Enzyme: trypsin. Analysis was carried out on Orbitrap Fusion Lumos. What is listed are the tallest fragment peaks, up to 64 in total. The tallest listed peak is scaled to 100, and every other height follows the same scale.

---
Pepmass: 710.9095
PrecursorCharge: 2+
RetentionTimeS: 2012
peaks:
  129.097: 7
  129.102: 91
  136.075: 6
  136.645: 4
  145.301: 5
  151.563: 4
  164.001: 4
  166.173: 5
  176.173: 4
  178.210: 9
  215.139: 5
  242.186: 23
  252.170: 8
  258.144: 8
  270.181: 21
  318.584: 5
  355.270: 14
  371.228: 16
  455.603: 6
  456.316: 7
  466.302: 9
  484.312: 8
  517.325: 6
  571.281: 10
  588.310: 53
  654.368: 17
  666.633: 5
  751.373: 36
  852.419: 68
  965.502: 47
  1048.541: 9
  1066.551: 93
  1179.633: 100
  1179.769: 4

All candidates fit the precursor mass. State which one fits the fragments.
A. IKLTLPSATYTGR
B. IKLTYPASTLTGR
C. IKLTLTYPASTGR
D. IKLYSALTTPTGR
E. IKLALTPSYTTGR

Answer: C
Tally of matched b and y ions: 8 for A, 7 for B, 10 for C, 5 for D and 5 for E.

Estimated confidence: 99%
What each peak is: 588.31 y6, 751.37 y7, 852.42 y8, 965.50 y9, 1066.55 y10, 1179.63 y11, 654.37 y12^2+, 242.19 b2, 355.27 b3, 456.32 b4, 571.28 y6-17, 1048.54 y10-18, 215.14 int(LT), 136.08 imm. Y